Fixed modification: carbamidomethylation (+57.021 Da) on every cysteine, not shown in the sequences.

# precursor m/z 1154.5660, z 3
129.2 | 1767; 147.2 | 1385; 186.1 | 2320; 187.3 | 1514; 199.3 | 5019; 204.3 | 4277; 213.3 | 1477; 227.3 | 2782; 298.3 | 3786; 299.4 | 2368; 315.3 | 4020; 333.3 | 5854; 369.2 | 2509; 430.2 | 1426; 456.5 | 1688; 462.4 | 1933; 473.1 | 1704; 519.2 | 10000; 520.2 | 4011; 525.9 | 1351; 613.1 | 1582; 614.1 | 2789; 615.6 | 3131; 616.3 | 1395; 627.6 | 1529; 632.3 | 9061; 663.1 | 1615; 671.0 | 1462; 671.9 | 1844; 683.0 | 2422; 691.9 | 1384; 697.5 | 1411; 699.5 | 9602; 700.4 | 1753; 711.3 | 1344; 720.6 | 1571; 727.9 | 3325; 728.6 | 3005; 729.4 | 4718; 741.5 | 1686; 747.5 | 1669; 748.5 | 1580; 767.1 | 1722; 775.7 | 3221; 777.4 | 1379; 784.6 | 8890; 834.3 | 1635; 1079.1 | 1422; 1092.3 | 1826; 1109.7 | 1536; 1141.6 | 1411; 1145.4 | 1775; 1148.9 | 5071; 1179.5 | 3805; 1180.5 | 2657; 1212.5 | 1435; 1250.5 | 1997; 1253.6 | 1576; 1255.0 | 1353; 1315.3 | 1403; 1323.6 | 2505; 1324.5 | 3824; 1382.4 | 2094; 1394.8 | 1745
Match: LIAASSRPNQAGSEGQLVLSSSQSEESDLGEEGK selected as M+1
Assignment confidence: 0.85
Lower-ranked matches: something unlisted 0.15
Modifications: none; Protein: DCC-interacting protein 13-alpha (Appl1, Q8K3H0); Order not shown by the fragments: S6-R7, P8-Q10, G12-S13, L17-S20, S22-Q23, S24-E26
Explained peaks:
129.2 | 1767 (y1-H2O); 147.2 | 1385 (y1); 186.1 | 2320 (?); 187.3 | 1514 (?); 199.3 | 5019 (a2); 204.3 | 4277 (y2); 213.3 | 1477 (?); 227.3 | 2782 (b2); 298.3 | 3786 (b3); 299.4 | 2368 (?); 315.3 | 4020 (?); 333.3 | 5854 (y3); 369.2 | 2509 (b4); 430.2 | 1426 (?); 456.5 | 1688 (b5); 462.4 | 1933 (y4); 473.1 | 1704 (?); 519.2 | 10000 (y5); 520.2 | 4011 (y5 isotope); 525.9 | 1351 (?); 613.1 | 1582 (?); 614.1 | 2789 (?); 615.6 | 3131 (?); 616.3 | 1395 (?); 627.6 | 1529 (b13²⁺); 632.3 | 9061 (y6); 663.1 | 1615 (?); 671.0 | 1462 (?); 671.9 | 1844 (?); 683.0 | 2422 (?); 691.9 | 1384 (b14²⁺); 697.5 | 1411 (?); 699.5 | 9602 (b7); 700.4 | 1753 (b7 isotope); 711.3 | 1344 (?); 720.6 | 1571 (b15²⁺); 727.9 | 3325 (?); 728.6 | 3005 (?); 729.4 | 4718 (?); 741.5 | 1686 (y14²⁺); 747.5 | 1669 (y7); 748.5 | 1580 (?); 767.1 | 1722 (?); 775.7 | 3221 (?); 777.4 | 1379 (?); 784.6 | 8890 (b16²⁺); 834.3 | 1635 (y8); 1079.1 | 1422 (y32³⁺); 1092.3 | 1826 (?); 1109.7 | 1536 (b11); 1141.6 | 1411 (b23²⁺); 1145.4 | 1775 (?); 1148.9 | 5071 (?); 1179.5 | 3805 (y11); 1180.5 | 2657 (y11 isotope); 1212.5 | 1435 (y24²⁺); 1250.5 | 1997 (?); 1253.6 | 1576 (b13); 1255.0 | 1353 (?); 1315.3 | 1403 (?); 1323.6 | 2505 (?); 1324.5 | 3824 (?); 1382.4 | 2094 (?); 1394.8 | 1745 (y13)

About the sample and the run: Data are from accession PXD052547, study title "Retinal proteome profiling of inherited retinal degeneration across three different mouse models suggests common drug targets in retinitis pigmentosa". The sample was sourced from Mus musculus. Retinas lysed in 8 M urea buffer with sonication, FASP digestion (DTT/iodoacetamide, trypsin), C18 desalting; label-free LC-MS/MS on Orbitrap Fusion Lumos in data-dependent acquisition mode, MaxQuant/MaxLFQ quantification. Conditions of this sample: material: retina; genotype: RhoP23H/WT heterozygous; health: retinitis pigmentosa model (autosomal dominant). Protease: trypsin. Fragmentation was carried out by HCD, with Orbitrap Fusion Lumos as the instrument. Fragment tolerance: 0.5 m/z.